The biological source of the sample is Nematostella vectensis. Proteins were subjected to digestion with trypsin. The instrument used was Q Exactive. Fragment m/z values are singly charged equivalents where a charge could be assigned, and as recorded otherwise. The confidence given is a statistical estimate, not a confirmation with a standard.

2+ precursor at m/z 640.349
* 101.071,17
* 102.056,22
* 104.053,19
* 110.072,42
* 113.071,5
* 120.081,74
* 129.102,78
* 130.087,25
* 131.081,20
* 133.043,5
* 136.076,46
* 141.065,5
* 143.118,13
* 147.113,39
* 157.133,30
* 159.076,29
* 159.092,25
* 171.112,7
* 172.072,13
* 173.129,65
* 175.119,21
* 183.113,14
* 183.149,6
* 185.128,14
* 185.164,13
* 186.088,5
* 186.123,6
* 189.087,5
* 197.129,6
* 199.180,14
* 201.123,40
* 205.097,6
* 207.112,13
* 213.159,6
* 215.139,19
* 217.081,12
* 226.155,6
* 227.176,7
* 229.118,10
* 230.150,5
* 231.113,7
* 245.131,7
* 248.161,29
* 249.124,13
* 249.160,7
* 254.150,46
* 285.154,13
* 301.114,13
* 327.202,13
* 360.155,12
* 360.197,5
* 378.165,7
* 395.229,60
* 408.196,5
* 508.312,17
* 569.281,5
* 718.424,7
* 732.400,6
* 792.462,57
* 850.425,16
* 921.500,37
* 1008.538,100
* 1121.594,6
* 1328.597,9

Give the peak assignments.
[(147.113, "y1"), (248.161, "y2"), (395.229, "y3"), (508.312, "y4"), (792.462, "y7"), (921.500, "y8"), (1008.538, "y9"), (159.076, "b2"), (129.102, "y1-H2O"), (130.087, "y1-NH3"), (230.150, "y2-H2O"), (141.065, "b2-H2O"), (254.150, "b3-H2O"), (131.081, "a2"), (172.072, "int GN"), (173.129, "int SL-CO"), (183.113, "int SL-H2O"), (189.087, "int SE-CO"), (199.180, "int LI-CO"), (201.123, "int SL"), (217.081, "int SE"), (227.176, "int LI"), (231.113, "int FT-H2O"), (249.124, "int FT"), (285.154, "int GNL"), (301.114, "int EGN"), (102.056, "imm(E)"), (120.081, "imm(F)")]

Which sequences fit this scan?
#1 ASLSEGNLIFTK | near certain, 99%